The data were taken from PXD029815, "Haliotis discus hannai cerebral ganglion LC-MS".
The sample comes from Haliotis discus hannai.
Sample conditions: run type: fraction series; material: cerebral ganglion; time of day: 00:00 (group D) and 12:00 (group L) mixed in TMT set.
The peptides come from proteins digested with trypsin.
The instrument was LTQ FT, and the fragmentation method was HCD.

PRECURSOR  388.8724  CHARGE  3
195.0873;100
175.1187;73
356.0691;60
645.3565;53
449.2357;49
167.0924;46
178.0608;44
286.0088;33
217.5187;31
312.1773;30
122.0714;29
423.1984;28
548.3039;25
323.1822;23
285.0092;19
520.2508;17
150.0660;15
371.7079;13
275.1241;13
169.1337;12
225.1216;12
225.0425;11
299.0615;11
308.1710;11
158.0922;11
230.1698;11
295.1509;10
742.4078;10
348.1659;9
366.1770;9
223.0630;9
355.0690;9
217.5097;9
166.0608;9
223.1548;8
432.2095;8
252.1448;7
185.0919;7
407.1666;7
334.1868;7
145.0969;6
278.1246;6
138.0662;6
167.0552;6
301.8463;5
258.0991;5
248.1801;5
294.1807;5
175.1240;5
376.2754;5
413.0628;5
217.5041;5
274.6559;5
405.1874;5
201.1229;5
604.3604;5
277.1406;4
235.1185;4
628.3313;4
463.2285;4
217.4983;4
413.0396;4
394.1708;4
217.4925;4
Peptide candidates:
  GHIDPPVHHR, very high, 99%
Modified residues: none | Matched intensity: 56% | Cleavages seen: 8 of 9 | Source protein: Hemocyanin type 1 (A0A7R6RYX0) | Order taken from the database: G1-H2
Identified fragments:
y_1-NH3: 158.0922
a_2: 167.0924
y_1: 175.1187
b_2: 195.0873
y_3++: 225.1216
y_4++: 274.6559
internal-HH: 275.1241
internal-PPV: 294.1807
y_2-NH3: 295.1509
b_3: 308.1710
y_2: 312.1773
y_5++: 323.1822
internal-PVH: 334.1868
internal-HID: 366.1770
y_6++: 371.7079
b_4-H2O: 405.1874
b_4: 423.1984
y_3-NH3: 432.2095
y_3: 449.2357
internal-HIDP: 463.2285
b_5: 520.2508
y_4: 548.3039
y_5-NH3: 628.3313
y_5: 645.3565
y_6: 742.4078